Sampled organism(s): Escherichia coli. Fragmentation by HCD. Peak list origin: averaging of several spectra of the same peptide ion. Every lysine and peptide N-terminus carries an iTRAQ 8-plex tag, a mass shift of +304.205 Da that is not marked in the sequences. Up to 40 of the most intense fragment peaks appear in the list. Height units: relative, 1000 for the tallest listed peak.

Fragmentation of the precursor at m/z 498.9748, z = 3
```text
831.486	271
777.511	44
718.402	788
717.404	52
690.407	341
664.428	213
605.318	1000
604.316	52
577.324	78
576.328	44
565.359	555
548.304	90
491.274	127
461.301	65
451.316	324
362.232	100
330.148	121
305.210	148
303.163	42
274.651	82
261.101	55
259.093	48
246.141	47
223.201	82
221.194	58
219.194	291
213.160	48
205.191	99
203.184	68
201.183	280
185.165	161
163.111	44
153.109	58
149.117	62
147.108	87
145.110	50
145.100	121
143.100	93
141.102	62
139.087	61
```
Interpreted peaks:
605.318	b4
718.402	b5
565.359	y2
690.407	a5
451.316	y1
831.486	b6
664.428	y3
185.165	int. LV-CO
305.210	tag ion
491.274	b2
362.232	b1
577.324	a4
213.160	int. LV
777.511	y4
Possible peptides:
1. GEGGILVNK, 0.99
PTMs: only the fixed ones | Elemental formula: C52[13C]14H115N17[15N]2O19 | Matched intensity: 65% | Bond coverage: 7 of 8 | Protein: Fumarate reductase flavoprotein subunit (frdA, P00363) | Location: 250-258 | Species: Escherichia coli | Stretches of unproven order: none